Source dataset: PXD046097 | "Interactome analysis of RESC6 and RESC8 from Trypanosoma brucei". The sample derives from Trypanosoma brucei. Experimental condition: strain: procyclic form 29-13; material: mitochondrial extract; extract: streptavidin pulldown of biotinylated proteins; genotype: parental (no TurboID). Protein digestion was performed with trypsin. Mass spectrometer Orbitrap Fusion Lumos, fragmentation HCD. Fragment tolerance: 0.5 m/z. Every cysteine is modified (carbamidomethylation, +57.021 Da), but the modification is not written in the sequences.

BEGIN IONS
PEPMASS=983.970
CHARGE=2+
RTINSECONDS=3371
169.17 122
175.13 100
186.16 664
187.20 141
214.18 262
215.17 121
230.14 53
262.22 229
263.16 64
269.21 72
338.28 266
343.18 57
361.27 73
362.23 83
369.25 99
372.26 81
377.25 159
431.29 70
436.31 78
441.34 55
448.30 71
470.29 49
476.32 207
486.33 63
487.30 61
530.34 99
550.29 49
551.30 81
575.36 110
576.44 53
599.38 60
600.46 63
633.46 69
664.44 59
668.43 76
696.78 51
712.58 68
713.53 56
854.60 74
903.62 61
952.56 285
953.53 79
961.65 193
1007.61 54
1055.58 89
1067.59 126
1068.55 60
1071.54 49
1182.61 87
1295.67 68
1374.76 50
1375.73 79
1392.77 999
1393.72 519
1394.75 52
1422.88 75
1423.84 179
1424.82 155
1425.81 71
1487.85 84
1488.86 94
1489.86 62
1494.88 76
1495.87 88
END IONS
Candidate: VDFNVPLDDGNITNDYR
Confidence: 0.99
Modifications: none
Molecular formula: C85H127N23O31
Monoisotopic mass: 1965.9068 Da
Intensity explained: 46%
Cleavages seen: 11 of 16
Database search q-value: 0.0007
Observed mass: 1965.925 Da
Order not shown by the fragments: V1-D2, G10-I12, T13-D15
Peak identities: y1+ (175.13), b2+ (215.17), y2+ (338.28), b3+ (362.23), y3-NH3+ (436.31), a4+ (448.30), b4+ (476.32), y4-NH3+ (550.29), b5+ (575.36), b5+ iso1 (576.44), y5+ (668.43), y8+ (952.56), y8+ iso1 (953.53), b10-NH3+ (1055.58), y9+ (1067.59), y9+ iso1 (1068.55), y10+ (1182.61), y11+ (1295.67), y12-H2O+ (1374.76), y12-NH3+ (1375.73), y12+ (1392.77), y12+ iso1 (1393.72)